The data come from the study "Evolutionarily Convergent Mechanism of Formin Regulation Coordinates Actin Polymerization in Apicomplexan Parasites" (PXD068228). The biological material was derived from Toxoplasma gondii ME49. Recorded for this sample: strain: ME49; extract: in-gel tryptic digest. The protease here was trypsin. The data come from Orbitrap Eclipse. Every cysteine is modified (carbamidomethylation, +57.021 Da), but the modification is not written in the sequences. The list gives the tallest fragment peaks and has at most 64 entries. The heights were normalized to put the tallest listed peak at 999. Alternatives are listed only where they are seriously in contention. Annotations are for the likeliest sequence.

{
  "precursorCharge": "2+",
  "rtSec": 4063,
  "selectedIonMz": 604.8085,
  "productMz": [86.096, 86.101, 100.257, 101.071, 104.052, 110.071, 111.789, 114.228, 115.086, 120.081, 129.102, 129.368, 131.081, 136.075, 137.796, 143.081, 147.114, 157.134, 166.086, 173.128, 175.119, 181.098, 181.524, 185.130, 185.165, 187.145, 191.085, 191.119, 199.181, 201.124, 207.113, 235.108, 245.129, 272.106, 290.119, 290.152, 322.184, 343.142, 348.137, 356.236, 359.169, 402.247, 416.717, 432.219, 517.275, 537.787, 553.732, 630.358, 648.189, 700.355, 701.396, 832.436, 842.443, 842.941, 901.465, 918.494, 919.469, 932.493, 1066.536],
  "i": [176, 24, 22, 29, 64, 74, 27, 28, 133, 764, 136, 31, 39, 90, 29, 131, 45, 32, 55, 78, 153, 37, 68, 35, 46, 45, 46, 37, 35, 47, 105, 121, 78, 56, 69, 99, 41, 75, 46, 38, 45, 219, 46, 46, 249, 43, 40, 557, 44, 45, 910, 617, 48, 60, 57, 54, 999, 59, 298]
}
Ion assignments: 86.096 (immonium L/I); 101.071 (immonium Q); 104.052 (immonium M); 115.086 (a2+); 120.081 (immonium F); 143.081 (b2+); 157.134 (int. AL-CO); 175.119 (y1+); 185.130 (int. AL); 207.113 (int. FS-CO); 235.108 (int. FS); 272.106 (int. SMA-H2O); 290.119 (int. SMA); 290.152 (b3+); 359.169 (b4-H2O+); 402.247 (y3+); 416.717 (y7++); 517.275 (y4+); 630.358 (y5+); 701.396 (y6+); 832.436 (y7+); 901.465 (y8-H2O+); 919.469 (y8+); 1066.536 (y9+)
Proposed peptides:
  AAFSMALDQVR (prob. 99%)
Intensity explained: 77% | Bond coverage: 8 of 10 | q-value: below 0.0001 | Source protein: Na+/H+ exchanger NHE1 (TGME49_259200, S8F167) | Location: 954-964 | Taxon: Toxoplasma gondii | Observed mass: 1207.602 Da | Order not fixed by the main ion series: Q9-V10